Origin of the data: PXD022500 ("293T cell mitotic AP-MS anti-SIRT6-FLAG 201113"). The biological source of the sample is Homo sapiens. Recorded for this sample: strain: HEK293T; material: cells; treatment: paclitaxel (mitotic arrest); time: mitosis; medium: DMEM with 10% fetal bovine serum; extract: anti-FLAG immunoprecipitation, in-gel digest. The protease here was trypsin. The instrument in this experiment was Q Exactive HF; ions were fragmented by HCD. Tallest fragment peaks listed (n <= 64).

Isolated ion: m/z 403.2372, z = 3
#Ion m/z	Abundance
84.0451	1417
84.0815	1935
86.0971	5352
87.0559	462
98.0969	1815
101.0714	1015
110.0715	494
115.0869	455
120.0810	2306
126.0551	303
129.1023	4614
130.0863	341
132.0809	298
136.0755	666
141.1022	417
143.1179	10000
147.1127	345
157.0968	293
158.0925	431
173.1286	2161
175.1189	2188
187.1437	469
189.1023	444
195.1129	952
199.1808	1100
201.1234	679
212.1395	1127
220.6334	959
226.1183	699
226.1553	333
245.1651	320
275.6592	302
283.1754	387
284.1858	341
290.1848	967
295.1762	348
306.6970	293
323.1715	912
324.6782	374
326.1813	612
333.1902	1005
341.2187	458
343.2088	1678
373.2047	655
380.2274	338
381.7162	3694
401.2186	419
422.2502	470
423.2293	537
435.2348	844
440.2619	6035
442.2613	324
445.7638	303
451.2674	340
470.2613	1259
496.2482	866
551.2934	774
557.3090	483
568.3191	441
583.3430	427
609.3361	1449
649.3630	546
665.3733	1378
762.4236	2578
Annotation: y1+ 175.1189 | y3+ 343.2088 | y4+ 440.2619 | y4++ 220.6334 | y5+ 568.3191 | y6+ 665.3733 | y6++ 333.1902 | y7+ 762.4236 | y7++ 381.7162 | y8++ 445.7638 | y1-NH3+ 158.0925 | y3-NH3+ 326.1813 | y4-H2O+ 422.2502 | y5-NH3+ 551.2934 | y6-NH3++ 324.6782 | y7-NH3++ 373.2047 | a1+ 143.1179 | a2+ 290.1848 | int PP 195.1129 | int PQ 226.1183 | int KP 226.1553 | int PPQ 323.1715 | int KPPQ 451.2674 | imm(Q-NH3) 84.0451 | imm(K-NH3) 84.0815 | imm(L/I) 86.0971 | imm(Q) 101.0714 | imm(F) 120.0810
Proposed peptide: (+57.02)-LFKPPQPPAR - 65%